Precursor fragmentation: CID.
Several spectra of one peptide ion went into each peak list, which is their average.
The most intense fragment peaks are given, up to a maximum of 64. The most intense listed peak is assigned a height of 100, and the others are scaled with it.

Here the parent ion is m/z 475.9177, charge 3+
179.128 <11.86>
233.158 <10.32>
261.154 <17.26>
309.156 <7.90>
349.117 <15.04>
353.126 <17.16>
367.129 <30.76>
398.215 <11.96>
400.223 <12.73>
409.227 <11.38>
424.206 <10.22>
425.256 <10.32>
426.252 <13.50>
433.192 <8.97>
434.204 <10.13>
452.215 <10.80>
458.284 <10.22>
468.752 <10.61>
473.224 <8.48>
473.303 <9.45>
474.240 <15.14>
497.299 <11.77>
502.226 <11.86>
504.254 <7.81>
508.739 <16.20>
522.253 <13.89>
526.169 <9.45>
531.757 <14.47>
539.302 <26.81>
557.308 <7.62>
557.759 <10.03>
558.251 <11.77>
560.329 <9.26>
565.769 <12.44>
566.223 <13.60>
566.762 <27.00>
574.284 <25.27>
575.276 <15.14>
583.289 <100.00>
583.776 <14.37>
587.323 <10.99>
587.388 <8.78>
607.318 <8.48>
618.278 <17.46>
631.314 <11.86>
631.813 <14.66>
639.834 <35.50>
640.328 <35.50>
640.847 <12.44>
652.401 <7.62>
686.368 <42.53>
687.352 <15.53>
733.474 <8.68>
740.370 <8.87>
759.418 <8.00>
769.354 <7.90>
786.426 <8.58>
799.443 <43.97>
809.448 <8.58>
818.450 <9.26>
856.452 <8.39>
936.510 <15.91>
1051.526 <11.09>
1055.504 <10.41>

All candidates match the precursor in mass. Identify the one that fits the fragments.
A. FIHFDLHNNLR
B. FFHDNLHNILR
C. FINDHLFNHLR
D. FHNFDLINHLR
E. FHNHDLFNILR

C fits best.

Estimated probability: 99%
Assignments:
* 425.256 = y(3)
* 539.302 = y(4)
* 686.368 = y(5)
* 799.443 = y(6)
* 400.223 = y(6)²⁺
* 936.510 = y(7)
* 468.752 = y(7)²⁺
* 1051.526 = y(8)
* 583.289 = y(9)²⁺
* 639.834 = y(10)²⁺
* 261.154 = b(2)
* 740.370 = b(6)
* 522.253 = y(4)-NH3
* 574.284 = y(9)-H2O²⁺
* 631.314 = y(10)-NH3²⁺
* 233.158 = a(2)
* 367.129 = NDH internal
* 398.215 = HLF internal
* 631.813 = y(10)-NH3²⁺ isotope
* 640.328 = y(10)²⁺ isotope